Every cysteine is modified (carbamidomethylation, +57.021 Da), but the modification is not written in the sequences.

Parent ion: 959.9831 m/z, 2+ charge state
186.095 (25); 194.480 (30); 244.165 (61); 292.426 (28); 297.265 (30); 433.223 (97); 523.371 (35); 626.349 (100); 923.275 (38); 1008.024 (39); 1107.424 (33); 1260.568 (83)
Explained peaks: y2 +PK at 244.165 | y6 at 626.349 | y12 at 1260.568 | b3 +FVW at 433.223
Sequence: FVWLLGADEFDPADVPK
Match confidence: 0.90
Chemical formula: C92H131N19O26
Monoisotopic mass: 1917.9513 Da
Precursor error: +0.2 ppm
Share of listed intensity explained: 57%
Backbone bonds with an ion: 4 of 16
Protein's organism: Chaetomium thermophilum
Measured neutral mass: 1917.952 Da
Order not shown by the fragments: F1-W3, G6-D11, P12-V15, P16-K17

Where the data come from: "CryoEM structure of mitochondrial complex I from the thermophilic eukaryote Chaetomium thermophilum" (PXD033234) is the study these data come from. The origin of the sample is Thermochaetoides thermophila. The sample: material: purified mitochondrial complex I. Digested with trypsin. The peptide ions were fragmented by HCD; the mass spectrometer was Orbitrap Fusion Lumos.